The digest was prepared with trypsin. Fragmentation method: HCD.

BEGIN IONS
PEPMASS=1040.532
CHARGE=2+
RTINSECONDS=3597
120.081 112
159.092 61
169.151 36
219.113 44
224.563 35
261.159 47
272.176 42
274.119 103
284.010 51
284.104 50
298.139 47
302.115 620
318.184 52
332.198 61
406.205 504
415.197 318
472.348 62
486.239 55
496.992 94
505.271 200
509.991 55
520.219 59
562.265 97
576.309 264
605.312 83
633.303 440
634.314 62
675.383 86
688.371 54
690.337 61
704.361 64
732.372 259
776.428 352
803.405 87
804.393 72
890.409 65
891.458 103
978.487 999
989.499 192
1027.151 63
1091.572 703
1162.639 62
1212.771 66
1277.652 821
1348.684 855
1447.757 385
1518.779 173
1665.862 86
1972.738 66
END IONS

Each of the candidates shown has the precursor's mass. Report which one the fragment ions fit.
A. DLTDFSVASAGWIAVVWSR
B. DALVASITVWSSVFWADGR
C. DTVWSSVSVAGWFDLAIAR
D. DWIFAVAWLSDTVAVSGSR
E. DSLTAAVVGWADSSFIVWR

Select D (DWIFAVAWLSDTVAVSGSR). Match counts for b and y ions: 0 for A, 0 for B, 0 for C, 20 for D and 0 for E.

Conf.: almost certain
Annotated peaks: 406.21 is y4 | 505.27 is y5 | 576.31 is y6 | 675.38 is y7 | 776.43 is y8 | 891.46 is y9 | 978.49 is y10 | 1091.57 is y11 | 1277.65 is y12 | 1348.68 is y13 | 1447.76 is y14 | 1518.78 is y15 | 1665.86 is y16 | 302.12 is b2 | 415.20 is b3 | 562.27 is b4 | 633.30 is b5 | 732.37 is b6 | 803.41 is b7 | 989.50 is b8 | 284.10 is b2-H2O | 274.12 is a2 | 605.31 is a5 | 219.11 is internal FA | 261.16 is internal IF | 318.18 is internal FAV | 332.20 is internal IFA | 120.08 is immonium F | 159.09 is immonium W